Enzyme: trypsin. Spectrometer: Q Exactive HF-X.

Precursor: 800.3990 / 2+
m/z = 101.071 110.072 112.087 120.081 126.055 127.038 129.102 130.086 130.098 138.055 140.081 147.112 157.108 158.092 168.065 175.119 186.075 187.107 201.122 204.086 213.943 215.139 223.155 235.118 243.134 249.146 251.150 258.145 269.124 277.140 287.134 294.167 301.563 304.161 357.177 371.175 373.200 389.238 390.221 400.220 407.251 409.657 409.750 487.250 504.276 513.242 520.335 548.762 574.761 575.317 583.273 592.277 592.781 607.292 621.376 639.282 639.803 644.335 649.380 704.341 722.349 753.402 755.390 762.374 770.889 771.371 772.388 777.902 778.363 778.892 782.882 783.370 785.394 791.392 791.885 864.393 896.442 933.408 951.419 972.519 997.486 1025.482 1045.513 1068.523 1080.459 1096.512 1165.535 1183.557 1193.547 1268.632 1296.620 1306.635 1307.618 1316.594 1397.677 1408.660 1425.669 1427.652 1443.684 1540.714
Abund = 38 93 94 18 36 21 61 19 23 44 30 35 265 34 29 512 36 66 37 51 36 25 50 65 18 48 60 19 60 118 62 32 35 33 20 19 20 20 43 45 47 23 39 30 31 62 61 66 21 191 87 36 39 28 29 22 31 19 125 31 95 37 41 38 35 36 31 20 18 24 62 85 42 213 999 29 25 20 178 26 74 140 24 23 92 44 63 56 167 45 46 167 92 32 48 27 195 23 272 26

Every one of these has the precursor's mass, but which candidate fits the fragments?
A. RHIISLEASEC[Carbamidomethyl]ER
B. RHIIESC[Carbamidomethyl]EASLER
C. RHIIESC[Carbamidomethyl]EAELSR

Answer B: RHIIESC[Carbamidomethyl]EASLER. Matched b and y ions stand at 13 for A, 24 for B and 20 for C.

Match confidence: very strong
Fragment matches: y1 175.119; y2 304.161; y4 504.276; y5 575.317; y7 864.393; y8 951.419; y9 1080.459; y10 1193.547; y11 1306.635; y12 1443.684; y12^2 722.349; b2 294.167; b3 407.251; b4 520.335; b5 649.380; b7 896.442; b8 1025.482; b8^2 513.242; b9 1096.512; b9^2 548.762; b10 1183.557; b10^2 592.277; b11 1296.620; b12 1425.669; y1-H2O 157.108; y1-NH3 158.092; y2-NH3 287.134; y3-NH3 400.220; y4-NH3 487.250; y8-H2O 933.408; b2-NH3 277.140; b3-H2O 389.238; b3-NH3 390.221; b10-H2O 1165.535; b10-H2O^2 583.273; b12-NH3 1408.660; b12-H2O^2 704.341; a8 997.486; a9 1068.523; a12 1397.677; parent-H2O^2 791.392; parent-NH3^2 791.885; SL internal 201.122; IE-CO internal 215.139; HI-CO internal 223.155; IE internal 243.134; HI internal 251.150; H immonium 110.072; R-NH3 immonium 112.087; b10^2 iso1 592.781